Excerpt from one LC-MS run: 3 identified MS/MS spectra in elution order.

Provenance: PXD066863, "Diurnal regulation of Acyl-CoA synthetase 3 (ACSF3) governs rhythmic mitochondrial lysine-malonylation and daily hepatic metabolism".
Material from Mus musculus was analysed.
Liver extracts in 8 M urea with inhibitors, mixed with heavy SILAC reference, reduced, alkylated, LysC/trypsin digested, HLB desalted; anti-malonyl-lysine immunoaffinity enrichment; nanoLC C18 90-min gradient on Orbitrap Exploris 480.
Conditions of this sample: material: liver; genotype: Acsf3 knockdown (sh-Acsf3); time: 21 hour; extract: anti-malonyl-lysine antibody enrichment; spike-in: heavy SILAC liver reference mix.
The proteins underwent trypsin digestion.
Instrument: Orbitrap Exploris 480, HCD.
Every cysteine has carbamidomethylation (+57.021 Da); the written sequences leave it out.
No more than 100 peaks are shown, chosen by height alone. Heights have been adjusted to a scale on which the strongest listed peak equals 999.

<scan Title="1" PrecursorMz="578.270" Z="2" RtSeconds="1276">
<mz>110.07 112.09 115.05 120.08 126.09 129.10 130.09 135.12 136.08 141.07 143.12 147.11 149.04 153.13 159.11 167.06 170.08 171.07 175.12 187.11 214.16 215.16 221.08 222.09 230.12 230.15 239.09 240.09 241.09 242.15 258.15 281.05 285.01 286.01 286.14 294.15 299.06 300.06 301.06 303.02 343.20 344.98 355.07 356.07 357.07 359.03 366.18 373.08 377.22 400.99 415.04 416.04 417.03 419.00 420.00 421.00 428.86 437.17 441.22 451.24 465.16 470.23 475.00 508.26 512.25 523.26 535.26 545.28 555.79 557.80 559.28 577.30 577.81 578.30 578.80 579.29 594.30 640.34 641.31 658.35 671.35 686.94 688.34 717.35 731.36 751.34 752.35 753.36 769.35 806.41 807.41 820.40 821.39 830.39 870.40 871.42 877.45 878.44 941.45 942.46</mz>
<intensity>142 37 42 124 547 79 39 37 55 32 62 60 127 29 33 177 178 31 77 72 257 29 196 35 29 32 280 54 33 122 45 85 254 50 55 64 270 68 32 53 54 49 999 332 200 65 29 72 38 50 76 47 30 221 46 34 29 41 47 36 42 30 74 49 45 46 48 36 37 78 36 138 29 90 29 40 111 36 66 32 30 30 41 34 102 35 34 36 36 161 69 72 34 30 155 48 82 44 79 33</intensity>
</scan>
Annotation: 147.11 y1, 294.15 y2, 441.22 y3, 512.25 y4, 641.31 y5, 769.35 y6, 870.40 y7, 941.45 y8, 286.14 b2, 129.10 y1-H2O, 130.09 y1-NH3, 230.15 y2-CH4SO, 377.22 y3-CH4SO, 577.30 y5-CH4SO, 751.34 y6-H2O, 806.41 y7-CH4SO, 877.45 y8-CH4SO, 187.11 a1, 258.15 a2, 120.08 immonium F, 752.35 y6-H2O isotope, 807.41 y7-CH4SO isotope, 878.44 y8-CH4SO isotope, 942.46 y8 isotope
Leading candidate: K[Malonyl]ATQEAFM[Oxidation]K
Conf.: probable, 90%
Other possibilities: -
Chemical formula: C49H78N12O18S
Cleavages seen: 8 of 8

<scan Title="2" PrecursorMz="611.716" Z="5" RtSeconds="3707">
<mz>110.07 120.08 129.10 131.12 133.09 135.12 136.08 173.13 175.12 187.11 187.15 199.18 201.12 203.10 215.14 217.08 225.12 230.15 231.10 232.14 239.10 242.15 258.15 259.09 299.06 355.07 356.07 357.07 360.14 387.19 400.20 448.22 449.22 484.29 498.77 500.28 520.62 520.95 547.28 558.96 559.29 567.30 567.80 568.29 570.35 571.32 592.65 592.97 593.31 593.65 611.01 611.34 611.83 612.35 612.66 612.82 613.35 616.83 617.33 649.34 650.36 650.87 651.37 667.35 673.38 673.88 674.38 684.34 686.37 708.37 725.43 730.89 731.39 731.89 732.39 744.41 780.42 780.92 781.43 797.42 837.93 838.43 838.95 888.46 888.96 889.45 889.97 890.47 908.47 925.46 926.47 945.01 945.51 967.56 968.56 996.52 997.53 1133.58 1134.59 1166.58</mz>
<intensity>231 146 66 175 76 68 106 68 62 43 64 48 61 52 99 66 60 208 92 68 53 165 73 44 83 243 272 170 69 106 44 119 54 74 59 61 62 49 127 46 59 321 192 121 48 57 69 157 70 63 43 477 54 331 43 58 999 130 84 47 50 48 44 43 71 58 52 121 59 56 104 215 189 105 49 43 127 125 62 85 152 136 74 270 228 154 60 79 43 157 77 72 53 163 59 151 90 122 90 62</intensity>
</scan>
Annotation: 175.12 y1, 232.14 y2, 448.22 y4, 547.28 y5, 684.34 y6, 797.42 y7, 996.52 y9, 498.77 y9++, 1133.58 y10, 567.30 y10++, 616.83 y11++, 673.38 y12++, 730.89 y13++, 780.42 y14++, 520.62 y14+++, 837.93 y15++, 558.96 y15+++, 888.46 y16++, 592.65 y16+++, 945.01 y17++, 242.15 b2, 708.37 b6, 908.47 b8, 1166.58 b10, 225.12 b2-NH3, 890.47 b8-H2O, 360.14 int. TEE, 110.07 immonium H, 449.22 y4 isotope, 520.95 y14+++ isotope, 559.29 y15+++ isotope, 567.80 y10++ isotope, 617.33 y11++ isotope, 673.88 y12++ isotope, 674.38 y12++ 2nd isotope, 731.39 y13++ isotope, 731.89 y13++ 2nd isotope, 732.39 y13++ 3rd isotope, 780.92 y14++ isotope, 838.43 y15++ isotope, 888.96 y16++ isotope, 889.45 y16++ 2nd isotope, 945.51 y17++ isotope, 997.53 y9 isotope, 1134.59 y10 isotope
Leading candidate: LQVEHTVTEEITDVDLVHAQIHVSEGR
Conf.: confident, 99%
Other possibilities: -
Chemical formula: C131H212N38O46
Cleavages seen: 18 of 26

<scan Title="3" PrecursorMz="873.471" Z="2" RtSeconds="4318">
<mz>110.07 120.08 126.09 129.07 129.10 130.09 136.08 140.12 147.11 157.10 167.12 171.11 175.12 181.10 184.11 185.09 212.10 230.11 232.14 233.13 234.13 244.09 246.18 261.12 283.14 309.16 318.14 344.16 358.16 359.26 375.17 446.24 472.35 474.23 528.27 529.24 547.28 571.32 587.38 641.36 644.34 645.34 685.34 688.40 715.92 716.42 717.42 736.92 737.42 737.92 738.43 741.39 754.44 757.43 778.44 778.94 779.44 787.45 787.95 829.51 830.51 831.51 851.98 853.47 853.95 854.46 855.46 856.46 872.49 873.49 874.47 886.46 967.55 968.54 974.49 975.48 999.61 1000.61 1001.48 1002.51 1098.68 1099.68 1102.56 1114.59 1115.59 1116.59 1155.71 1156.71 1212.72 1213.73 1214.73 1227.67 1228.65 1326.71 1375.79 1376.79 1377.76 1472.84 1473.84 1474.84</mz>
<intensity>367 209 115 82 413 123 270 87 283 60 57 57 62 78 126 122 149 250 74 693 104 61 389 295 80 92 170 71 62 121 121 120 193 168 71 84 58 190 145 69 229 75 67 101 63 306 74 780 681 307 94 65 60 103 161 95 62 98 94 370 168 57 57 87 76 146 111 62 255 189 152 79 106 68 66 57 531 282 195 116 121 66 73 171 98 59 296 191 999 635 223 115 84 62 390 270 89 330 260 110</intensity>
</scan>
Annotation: 147.11 y1, 246.18 y2, 359.26 y3, 472.35 y4, 587.38 y5, 716.42 y6, 829.51 y7, 129.07 b2, 230.11 b3, 129.10 y1-H2O, 130.09 y1-NH3, 212.10 b3-H2O, 309.16 b4-H2O, 529.24 b6-H2O, 685.34 b8-H2O, 318.14 int. PYG, 358.16 int. LED, 375.17 int. PYGG, 474.23 int. PYGGV, 136.08 immonium Y, 717.42 y6 isotope, 830.51 y7 isotope, 831.51 y7 2nd isotope
Leading candidate: GATPYGGVK[Malonyl]LEDLIVK
Conf.: confident, 99%
Other possibilities: -
Chemical formula: C79H128N18O26
Cleavages seen: 9 of 15